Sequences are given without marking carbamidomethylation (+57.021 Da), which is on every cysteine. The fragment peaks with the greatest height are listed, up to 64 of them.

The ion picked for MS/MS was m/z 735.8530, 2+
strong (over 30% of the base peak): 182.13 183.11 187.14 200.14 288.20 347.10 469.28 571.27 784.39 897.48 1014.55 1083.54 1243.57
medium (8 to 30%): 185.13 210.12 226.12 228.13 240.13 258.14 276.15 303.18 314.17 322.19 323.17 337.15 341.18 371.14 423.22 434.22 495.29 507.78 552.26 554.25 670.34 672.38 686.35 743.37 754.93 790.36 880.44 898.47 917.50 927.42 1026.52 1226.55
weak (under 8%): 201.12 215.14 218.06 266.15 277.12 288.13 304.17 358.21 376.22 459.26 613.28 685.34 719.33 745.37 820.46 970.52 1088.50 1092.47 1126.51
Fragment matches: [(303.18, "y2 +QR"), (434.22, "y3 +M"), (571.27, "y4 +H"), (670.34, "y5 +V"), (784.39, "y6 +N"), (897.48, "y7 +L"), (1026.52, "y8 +E"), (1083.54, "y9 +G"), (1243.57, "y10 +C"), (228.13, "b2 +QV"), (554.25, "y4-NH3"), (880.44, "y7-NH3"), (1226.55, "y10-NH3"), (613.28, "y10-H2O²⁺"), (210.12, "b2-H2O"), (371.14, "b3-NH3"), (200.14, "a2"), (218.06, "internal CG"), (347.10, "internal CGE")]
Assignment: QVCGELNVHMQR - 0.99
Mods: only the fixed ones
Elemental formula: C59H99N21O19S2
Theoretical neutral mass: 1469.6868 Da
Error: +3.2 ppm
Explained intensity: 44%
Bond coverage: 9 of 11

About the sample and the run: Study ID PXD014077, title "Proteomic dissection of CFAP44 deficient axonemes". Source organism: Leishmania mexicana MHOM/GT/2001/U1103. Conditions of this sample: strain: MHOM/GT/2001/U1103 Cas9 T7; material: flagellar skeletons (axonemes) of promastigotes; genotype: parental (Cas9 T7); extract: detergent- and salt-insoluble flagellar skeleton fraction. The digesting enzyme was trypsin. The spectra come from Q Exactive, and fragmentation was by HCD.